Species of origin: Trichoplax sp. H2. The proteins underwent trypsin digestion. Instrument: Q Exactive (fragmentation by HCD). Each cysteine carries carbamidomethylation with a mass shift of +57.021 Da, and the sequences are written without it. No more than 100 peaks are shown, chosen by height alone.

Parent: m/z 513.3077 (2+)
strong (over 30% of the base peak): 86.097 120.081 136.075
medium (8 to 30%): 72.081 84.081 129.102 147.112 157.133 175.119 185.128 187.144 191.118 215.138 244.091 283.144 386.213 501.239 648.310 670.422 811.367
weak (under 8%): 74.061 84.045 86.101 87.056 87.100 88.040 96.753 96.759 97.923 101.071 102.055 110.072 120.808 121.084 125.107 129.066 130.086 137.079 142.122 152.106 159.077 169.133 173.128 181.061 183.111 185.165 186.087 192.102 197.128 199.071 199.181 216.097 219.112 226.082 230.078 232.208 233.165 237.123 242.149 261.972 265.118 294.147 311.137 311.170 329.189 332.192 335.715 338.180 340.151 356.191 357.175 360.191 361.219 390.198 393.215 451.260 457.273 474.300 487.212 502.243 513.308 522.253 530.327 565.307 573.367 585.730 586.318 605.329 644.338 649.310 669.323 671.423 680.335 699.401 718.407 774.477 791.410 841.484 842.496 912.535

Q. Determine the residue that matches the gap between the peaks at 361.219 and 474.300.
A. For a gap of 113.081, the match is leucine or isoleucine (L/I), with residue mass 113.084.

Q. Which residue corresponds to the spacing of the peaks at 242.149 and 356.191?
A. A residue mass of 114.043, that of asparagine (N), matches the observed gap of 114.042.

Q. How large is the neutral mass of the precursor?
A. Subtract 1.00728 from the m/z and multiply the result by 2: 1024.601 Da.

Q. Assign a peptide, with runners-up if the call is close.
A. IAGNPVISVR
Probability: 99%

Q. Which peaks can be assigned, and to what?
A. 175.119 (y1); 361.219 (y3); 474.300 (y4); 573.367 (y5); 670.422 (y6); 335.715 (y6++); 841.484 (y8); 912.535 (y9); 185.128 (b2); 242.149 (b3); 356.191 (b4); 457.273 (y4-NH3); 338.180 (b4-H2O); 157.133 (a2); 513.308 (precursor++); 311.170 (internal-NPV); 72.081 (imm(V)); 86.097 (imm(L/I)); 87.056 (imm(N)); 87.100 (imm(L/I) M+1); 671.423 (y6 M+1)

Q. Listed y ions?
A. y1, y3, y4, y5, y6, y8 and y9.

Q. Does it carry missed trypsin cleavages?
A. No, none.

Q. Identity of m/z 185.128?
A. It is b2 at m/z 185.128: the first 2 residues (IA), charge 1+.